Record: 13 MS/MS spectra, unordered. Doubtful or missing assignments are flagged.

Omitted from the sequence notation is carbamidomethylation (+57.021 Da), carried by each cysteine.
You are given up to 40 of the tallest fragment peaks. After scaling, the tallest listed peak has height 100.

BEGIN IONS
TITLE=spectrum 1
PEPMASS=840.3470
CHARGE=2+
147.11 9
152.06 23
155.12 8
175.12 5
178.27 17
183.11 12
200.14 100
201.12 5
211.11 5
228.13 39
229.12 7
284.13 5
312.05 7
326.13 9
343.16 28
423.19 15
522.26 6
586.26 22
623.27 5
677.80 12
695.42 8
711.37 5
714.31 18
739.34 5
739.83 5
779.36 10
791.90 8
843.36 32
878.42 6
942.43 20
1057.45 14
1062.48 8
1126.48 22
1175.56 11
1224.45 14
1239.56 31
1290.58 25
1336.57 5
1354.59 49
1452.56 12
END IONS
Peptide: NIDLS[Phospho]DVEQYM[Oxidation]EK [0.99]
Molecular formula: C67H107N16O30PS
Bond coverage: 10 of 12
What each peak is: 147.11 = y1 +K | 423.19 = y3 +M[Oxidation]E | 586.26 = y4 +Y | 714.31 = y5 +Q | 843.36 = y6 +E | 942.43 = y7 +V | 1057.45 = y8 +D | 1224.45 = y9 +S[Phospho] | 1452.56 = y11 +DL | 228.13 = b2 +NI | 343.16 = b3 +D | 522.26 = y4-CH4SO | 779.36 = y6-CH4SO | 878.42 = y7-CH4SO | 1126.48 = y9-H3PO4 | 1239.56 = y10-H3PO4 | 1354.59 = y11-H3PO4 | 677.80 = y11-H3PO4++ | 211.11 = b2-NH3 | 326.13 = b3-NH3 | 200.14 = a2 | 201.12 = ID-CO internal | 229.12 = ID internal

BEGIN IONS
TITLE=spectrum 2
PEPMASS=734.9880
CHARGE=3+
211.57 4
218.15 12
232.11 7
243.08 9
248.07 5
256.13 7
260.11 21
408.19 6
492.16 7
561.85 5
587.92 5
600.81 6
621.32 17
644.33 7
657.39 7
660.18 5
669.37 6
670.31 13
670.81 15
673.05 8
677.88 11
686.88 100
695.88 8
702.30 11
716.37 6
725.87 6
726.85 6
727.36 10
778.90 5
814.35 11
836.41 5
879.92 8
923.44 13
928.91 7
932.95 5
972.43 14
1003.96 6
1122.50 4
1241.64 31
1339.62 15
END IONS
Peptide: unknown

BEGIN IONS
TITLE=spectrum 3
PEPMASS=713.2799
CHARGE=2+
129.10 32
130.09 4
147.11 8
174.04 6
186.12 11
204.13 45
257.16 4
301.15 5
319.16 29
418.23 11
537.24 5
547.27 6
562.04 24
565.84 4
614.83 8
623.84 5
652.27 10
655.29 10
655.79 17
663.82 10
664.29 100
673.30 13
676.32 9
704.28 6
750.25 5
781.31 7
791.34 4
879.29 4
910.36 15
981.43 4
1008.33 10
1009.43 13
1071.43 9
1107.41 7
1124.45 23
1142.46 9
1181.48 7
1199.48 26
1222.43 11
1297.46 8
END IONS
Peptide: no peptide assigned

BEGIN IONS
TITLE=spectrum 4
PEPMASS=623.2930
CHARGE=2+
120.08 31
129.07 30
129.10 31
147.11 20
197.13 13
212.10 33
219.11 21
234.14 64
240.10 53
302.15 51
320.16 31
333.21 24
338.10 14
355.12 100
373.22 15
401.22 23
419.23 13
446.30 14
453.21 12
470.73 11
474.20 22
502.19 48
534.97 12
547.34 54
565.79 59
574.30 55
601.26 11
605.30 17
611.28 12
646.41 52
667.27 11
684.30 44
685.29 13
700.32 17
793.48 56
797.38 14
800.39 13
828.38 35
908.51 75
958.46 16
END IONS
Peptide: [Acetyl]-S[Phospho]QDFVTLVSK [0.99]
Molecular formula: C52H85N12O21P
Bond coverage: 8 of 9
What each peak is: 147.11 = y1 +K | 234.14 = y2 +S | 333.21 = y3 +V | 446.30 = y4 +L | 547.34 = y5 +T | 646.41 = y6 +V | 793.48 = y7 +F | 908.51 = y8 +D | 129.10 = y1-H2O | 240.10 = b2-H3PO4 | 355.12 = b3-H3PO4 | 502.19 = b4-H3PO4 | 601.26 = b5-H3PO4 | 574.30 = p-H3PO4++ | 120.08 = F immonium

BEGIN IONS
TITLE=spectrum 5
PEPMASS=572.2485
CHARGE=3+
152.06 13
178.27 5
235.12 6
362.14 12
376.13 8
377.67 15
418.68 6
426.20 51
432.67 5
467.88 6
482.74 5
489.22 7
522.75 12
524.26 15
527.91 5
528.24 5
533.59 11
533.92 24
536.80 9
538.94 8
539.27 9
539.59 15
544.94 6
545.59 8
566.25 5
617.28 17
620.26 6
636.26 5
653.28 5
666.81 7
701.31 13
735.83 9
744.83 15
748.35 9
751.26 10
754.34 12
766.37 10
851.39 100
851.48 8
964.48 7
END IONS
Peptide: KSS[Phospho]ACHIPHQCGPR [0.85]; or KS[Phospho]SACHIPHQCGPR [0.10]
Localization is not certain.
Molecular formula: C66H108N25O23PS2
Bond coverage: 6 of 13
What each peak is under the best match: 489.22 = y4 | 617.28 = y5 +Q | 754.34 = y6 +H | 377.67 = y6++ | 851.39 = y7 +P | 426.20 = y7++ | 964.48 = y8 +I | 482.74 = y8++ | 666.81 = y11++ +ACH | 751.26 = b6 | 376.13 = b6++ | 701.31 = y12-H3PO4++ | 744.83 = y13-H3PO4++ | 653.28 = b6-H3PO4 | 766.37 = b7-H3PO4 | 539.59 = p-H3PO4+++ | 566.25 = p-H2O+++ | 235.12 = PH internal

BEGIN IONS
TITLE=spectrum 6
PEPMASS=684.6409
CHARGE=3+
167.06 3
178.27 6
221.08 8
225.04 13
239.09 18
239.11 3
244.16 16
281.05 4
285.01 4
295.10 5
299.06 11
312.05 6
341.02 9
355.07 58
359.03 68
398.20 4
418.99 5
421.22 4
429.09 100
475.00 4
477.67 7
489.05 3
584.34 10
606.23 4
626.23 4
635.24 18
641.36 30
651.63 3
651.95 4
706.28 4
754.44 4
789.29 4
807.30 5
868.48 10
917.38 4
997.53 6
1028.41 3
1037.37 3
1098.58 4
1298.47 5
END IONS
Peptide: HTS[Phospho]ISSNM[Oxidation]TENIGPGSVPK [0.65]; or HTSIS[Phospho]SNM[Oxidation]TENIGPGSVPK [0.30]
Localization is not certain.
What each peak is under the best match: 244.16 = y2 +PK | 584.34 = y6 | 641.36 = y7 +G | 754.44 = y8 +I | 868.48 = y9 +N | 997.53 = y10 +E | 1098.58 = y11 +T | 239.11 = b2 +HT | 606.23 = b5 +S[Phospho]IS | 807.30 = b7 +SN | 477.67 = b8++ +M[Oxidation] | 1298.47 = b11 +TEN | 706.28 = b12++ +I | 421.22 = b4-H3PO4 | 789.29 = b7-H2O | 1037.37 = b9-H2O

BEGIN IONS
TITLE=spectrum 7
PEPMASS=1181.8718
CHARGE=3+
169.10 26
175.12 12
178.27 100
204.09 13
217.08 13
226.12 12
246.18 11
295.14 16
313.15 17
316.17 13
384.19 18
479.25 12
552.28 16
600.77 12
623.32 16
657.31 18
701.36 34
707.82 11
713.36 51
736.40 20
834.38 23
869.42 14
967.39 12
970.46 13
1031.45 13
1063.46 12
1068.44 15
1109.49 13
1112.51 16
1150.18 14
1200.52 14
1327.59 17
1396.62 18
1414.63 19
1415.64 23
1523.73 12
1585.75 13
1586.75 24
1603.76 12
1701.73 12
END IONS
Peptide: no peptide assigned

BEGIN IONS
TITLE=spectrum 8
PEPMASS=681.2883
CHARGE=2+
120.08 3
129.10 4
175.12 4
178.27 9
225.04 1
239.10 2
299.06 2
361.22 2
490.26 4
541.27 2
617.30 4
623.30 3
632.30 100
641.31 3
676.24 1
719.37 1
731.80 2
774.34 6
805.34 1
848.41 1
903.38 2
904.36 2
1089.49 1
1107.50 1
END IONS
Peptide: not identified

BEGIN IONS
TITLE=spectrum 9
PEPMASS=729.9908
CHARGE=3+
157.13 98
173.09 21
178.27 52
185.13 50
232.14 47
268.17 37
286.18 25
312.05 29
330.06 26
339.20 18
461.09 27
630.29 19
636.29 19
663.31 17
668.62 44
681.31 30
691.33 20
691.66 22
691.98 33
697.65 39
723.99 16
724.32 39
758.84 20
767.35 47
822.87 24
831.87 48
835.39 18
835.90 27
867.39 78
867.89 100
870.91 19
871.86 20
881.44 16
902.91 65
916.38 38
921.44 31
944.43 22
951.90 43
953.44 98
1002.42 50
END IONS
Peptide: no confident match

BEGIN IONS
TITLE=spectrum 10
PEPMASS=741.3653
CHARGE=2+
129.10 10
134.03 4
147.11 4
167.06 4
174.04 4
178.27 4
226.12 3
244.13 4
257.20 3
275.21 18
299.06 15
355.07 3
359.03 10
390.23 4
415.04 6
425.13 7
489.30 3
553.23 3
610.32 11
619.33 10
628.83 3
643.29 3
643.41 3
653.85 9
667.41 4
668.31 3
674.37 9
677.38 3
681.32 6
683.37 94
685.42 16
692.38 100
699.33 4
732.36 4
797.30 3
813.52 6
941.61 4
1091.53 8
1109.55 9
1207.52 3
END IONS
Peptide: [Acetyl]-S[Phospho]SEDKKPVVDKK [0.65]; or [Acetyl]-SS[Phospho]EDKKPVVDKK [0.35]
Localization is not certain.
What each peak is under the best match: 147.11 = y1 +K | 275.21 = y2 +K | 390.23 = y3 +D | 489.30 = y4 +V | 685.42 = y6 +PV | 813.52 = y7 +K | 941.61 = y8 +K | 797.30 = b6 | 1207.52 = b10 | 668.31 = b11++ +K | 129.10 = y1-H2O | 257.20 = y2-H2O | 667.41 = y6-H2O | 699.33 = b6-H3PO4 | 1109.55 = b10-H3PO4 | 619.33 = b11-H3PO4++ | 692.38 = p-H3PO4++ | 732.36 = p-H2O++ | 244.13 = DK internal

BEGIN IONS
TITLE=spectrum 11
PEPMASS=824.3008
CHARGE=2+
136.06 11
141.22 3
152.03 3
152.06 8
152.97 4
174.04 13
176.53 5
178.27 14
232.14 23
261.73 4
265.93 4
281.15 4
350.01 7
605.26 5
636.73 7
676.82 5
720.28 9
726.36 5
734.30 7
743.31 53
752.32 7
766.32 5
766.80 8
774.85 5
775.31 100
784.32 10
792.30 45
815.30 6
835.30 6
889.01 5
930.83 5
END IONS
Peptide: no peptide assigned

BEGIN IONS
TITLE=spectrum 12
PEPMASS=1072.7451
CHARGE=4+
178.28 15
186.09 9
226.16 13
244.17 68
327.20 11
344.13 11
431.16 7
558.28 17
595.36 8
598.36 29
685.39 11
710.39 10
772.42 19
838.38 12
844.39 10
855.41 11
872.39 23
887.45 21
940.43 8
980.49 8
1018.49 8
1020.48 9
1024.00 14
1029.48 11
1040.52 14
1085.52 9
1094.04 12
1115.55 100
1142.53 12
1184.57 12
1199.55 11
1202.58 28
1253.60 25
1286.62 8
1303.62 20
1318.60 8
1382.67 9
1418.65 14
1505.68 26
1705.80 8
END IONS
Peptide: GQKPALDCSQVS[Phospho]PPRPATSPENNASLSDTSPMDSSPSGIPK [0.80]; or GQKPALDCSQVSPPRPATS[Phospho]PENNASLSDTSPMDSSPSGIPK [0.15]
Localization is not certain.
What each peak is under the best match: 244.17 = y2 +PK | 598.36 = y6 | 685.39 = y7 +S | 772.42 = y8 +S | 887.45 = y9 +D | 1018.49 = y10 +M | 1115.55 = y11 +P | 558.28 = y11++ | 1202.58 = y12 +S | 1303.62 = y13 +T | 1418.65 = y14 +D | 1505.68 = y15 +S | 1705.80 = y17 +SL | 186.09 = b2 +GQ | 595.36 = b6 | 710.39 = b7 +D | 1085.52 = b10 +CSQ | 1184.57 = b11 +V | 1029.48 = b19++ | 1142.53 = b21++ +PE | 1199.55 = b22++ +N | 226.16 = y2-H2O | 940.43 = b9-NH3 | 1253.60 = b12-H3PO4 | 980.49 = b19-H3PO4++ | 1020.48 = b19-H2O++ | 344.13 = PMD internal | 431.16 = SPMD internal

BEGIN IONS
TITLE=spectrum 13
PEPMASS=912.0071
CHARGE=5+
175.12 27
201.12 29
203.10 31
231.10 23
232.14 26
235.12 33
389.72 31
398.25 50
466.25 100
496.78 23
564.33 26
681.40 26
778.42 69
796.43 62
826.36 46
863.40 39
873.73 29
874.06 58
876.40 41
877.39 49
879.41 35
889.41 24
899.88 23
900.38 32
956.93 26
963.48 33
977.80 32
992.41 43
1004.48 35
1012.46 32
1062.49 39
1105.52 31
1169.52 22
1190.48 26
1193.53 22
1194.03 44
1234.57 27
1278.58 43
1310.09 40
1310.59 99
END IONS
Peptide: none found

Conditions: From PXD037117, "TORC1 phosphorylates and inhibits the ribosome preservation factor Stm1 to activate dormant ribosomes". The study covers Saccharomyces cerevisiae and Homo sapiens. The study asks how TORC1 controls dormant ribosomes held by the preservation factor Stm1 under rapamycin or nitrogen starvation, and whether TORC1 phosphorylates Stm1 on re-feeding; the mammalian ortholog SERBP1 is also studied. MS instrument: Orbitrap Fusion Lumos.